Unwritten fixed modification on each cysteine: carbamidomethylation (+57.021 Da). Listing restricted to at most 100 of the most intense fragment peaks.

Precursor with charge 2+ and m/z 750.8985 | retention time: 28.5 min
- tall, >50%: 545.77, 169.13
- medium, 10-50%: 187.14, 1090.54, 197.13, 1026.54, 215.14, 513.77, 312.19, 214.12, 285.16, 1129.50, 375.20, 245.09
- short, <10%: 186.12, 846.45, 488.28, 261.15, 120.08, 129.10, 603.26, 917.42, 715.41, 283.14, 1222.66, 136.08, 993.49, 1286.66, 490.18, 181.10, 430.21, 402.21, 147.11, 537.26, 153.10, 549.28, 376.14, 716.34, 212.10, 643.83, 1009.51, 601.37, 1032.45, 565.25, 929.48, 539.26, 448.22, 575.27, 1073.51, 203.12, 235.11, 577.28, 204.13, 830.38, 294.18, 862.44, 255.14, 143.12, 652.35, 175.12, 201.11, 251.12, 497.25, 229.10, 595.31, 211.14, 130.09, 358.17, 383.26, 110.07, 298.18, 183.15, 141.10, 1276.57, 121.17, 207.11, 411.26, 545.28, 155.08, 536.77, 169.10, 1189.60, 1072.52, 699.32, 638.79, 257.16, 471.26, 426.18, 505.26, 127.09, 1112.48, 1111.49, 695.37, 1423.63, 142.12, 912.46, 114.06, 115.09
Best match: TLPVPM(ox)MNIINGGK
Confidence: 55%
Other contenders: TLPVPMM(ox)NIINGGK (confidence 40%)
The site of the modification is ambiguous.
Protein match: Enolase (eno, A3DBQ5)
Peak assignments (best match): 129.10 -> y1-H2O, 130.09 -> y1-NH3, 147.11 -> y1, 183.15 -> int(LP-CO), 186.12 -> y2-H2O, 187.14 -> a2, 197.13 -> b2-H2O, 204.13 -> y2, 211.14 -> int(LP), 215.14 -> b2, 245.09 -> int(PM(ox)), 261.15 -> y3, 285.16 -> int(ING), 294.18 -> b3-H2O, 312.19 -> b3, 358.17 -> y4-NH3, 375.20 -> y4, 376.14 -> int(PM(ox)M), 383.26 -> a4, 411.26 -> b4, 471.26 -> y5-NH3, 488.28 -> y5, 490.18 -> int(PM(ox)MN), 497.25 -> y9(2+), 513.77 -> y10-CH4SO(2+), 537.26 -> y10-NH3(2+), 545.77 -> y10(2+), 595.31 -> y11(2+), 601.37 -> y6, 603.26 -> int(PM(ox)MNI), 643.83 -> y12(2+), 715.41 -> y7, 716.34 -> int(PM(ox)MNII), 846.45 -> y8, 929.48 -> y9-CH4SO, 993.49 -> y9, 1026.54 -> y10-CH4SO, 1073.51 -> y10-NH3, 1090.54 -> y10, 1189.60 -> y11, 1222.66 -> y12-CH4SO, 1286.66 -> y12

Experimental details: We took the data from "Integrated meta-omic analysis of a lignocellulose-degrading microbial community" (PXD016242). Protein digestion was performed with trypsin. Instrument = Q Exactive; fragmentation = HCD.